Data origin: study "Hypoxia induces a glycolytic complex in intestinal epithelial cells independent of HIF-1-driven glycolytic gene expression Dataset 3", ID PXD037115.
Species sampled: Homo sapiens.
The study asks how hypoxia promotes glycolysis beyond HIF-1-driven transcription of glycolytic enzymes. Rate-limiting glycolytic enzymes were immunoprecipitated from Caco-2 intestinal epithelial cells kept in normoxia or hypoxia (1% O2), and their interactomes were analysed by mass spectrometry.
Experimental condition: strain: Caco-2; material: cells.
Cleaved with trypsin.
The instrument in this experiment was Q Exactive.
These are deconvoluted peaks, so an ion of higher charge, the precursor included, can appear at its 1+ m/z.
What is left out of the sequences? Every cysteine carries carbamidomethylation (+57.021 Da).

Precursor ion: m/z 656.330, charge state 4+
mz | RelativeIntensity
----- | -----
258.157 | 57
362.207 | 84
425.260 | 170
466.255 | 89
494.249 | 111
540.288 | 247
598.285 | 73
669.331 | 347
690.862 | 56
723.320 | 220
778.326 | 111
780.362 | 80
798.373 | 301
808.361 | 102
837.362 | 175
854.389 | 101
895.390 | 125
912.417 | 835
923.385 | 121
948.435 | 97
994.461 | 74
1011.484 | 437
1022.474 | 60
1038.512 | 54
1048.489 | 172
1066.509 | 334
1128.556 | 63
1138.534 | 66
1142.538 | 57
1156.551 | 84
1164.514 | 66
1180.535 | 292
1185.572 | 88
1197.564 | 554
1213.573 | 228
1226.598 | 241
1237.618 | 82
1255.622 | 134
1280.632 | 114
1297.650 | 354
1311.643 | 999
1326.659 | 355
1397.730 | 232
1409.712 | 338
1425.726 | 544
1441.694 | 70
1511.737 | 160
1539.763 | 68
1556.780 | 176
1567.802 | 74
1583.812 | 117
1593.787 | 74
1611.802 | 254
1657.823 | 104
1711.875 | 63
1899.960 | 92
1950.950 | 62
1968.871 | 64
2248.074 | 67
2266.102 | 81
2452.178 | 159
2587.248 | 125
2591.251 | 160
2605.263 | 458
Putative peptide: GIWHNDNKTFLVWVNEEDHLR
Chance of being right: 0.99
Mods: none
Molecular formula: C119H172N34O34
Share of listed intensity explained: 76%
Cleavages seen: 16 of 20
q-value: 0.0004
Precursor neutral mass: 2621.291 Da
Order taken from the database: G1-I2, N5-D6, H19-R21
Assignments: 362.207 is int(TFL); 425.260 is y3+; 466.255 is a4+; 494.249 is b4+; 540.288 is y4+; 598.285 is b10-H2O++; 669.331 is y5+; 723.320 is b6+; 780.362 is y6-H2O+; 798.373 is y6+; 837.362 is b7+; 895.390 is y7-NH3+; 912.417 is y7+; 948.435 is b8-NH3+; 994.461 is y8-NH3+; 1011.484 is y8+; 1038.512 is a9+; 1048.489 is b9-H2O+; 1066.509 is b9+; 1180.535 is y9-NH3+; 1185.572 is a10+; 1197.564 is y9+; 1213.573 is b10+; 1226.598 is y19++; 1311.643 is precursor++; 1326.659 is b11+; 1397.730 is a12+; 1409.712 is y11+; 1425.726 is b12+; 1539.763 is y12-NH3+; 1556.780 is y12+; 1583.812 is a13+; 1593.787 is b13-H2O+; 1611.802 is b13+; 1657.823 is y13+; 1899.960 is y15+; 2248.074 is y18-H2O+; 2266.102 is y18+; 2452.178 is y19+